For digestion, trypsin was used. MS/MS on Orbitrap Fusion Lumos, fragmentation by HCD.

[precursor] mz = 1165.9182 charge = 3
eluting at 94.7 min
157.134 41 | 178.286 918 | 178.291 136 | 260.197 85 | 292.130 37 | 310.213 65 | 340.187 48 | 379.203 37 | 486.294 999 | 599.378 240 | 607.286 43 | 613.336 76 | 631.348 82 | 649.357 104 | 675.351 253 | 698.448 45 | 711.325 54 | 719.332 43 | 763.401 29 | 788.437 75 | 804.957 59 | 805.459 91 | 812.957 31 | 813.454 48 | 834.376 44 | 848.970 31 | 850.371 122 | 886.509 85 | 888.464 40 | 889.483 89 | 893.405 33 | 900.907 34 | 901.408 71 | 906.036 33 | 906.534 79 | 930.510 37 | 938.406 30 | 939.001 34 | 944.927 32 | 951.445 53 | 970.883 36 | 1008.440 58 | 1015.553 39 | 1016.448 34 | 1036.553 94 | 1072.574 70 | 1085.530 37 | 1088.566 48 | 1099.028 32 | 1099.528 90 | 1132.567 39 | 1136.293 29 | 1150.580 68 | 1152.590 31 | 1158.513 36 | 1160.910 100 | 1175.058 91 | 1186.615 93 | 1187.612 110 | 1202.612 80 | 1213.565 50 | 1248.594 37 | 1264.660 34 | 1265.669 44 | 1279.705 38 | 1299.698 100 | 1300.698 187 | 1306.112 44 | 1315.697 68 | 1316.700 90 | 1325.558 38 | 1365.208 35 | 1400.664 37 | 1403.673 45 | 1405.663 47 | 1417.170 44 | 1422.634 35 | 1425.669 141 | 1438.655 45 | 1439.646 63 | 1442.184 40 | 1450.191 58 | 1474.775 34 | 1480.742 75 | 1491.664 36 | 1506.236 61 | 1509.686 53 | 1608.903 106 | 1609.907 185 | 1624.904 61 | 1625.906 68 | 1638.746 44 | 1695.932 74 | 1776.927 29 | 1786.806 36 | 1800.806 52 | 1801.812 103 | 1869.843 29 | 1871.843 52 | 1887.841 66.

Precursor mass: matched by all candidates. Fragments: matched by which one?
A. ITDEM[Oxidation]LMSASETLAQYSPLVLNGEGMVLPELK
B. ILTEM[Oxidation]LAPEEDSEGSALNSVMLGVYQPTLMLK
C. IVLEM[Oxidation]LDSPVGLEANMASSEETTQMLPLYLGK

Answer: A

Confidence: 0.95
Assigned peaks:
- y2, 260.197
- PLV internal, 310.213
- LPE internal, 340.187
- y4, 486.294
- y5, 599.378
- y6, 698.448
- b6, 719.332
- y15++, 804.957
- y15++ 13C, 805.459
- b7, 850.371
- y8, 886.509
- b9, 1008.440
- y9, 1015.553
- y10, 1072.574
- y11, 1186.615
- y11 13C, 1187.612
- y12, 1299.698
- b12, 1325.558
- b13, 1438.655
- b14-H2O, 1491.664
- b14, 1509.686
- y15, 1608.903
- y15 13C, 1609.907
- y16, 1695.932
- b16, 1800.806
- b16 13C, 1801.812
- b17-H2O, 1869.843
- b17, 1887.841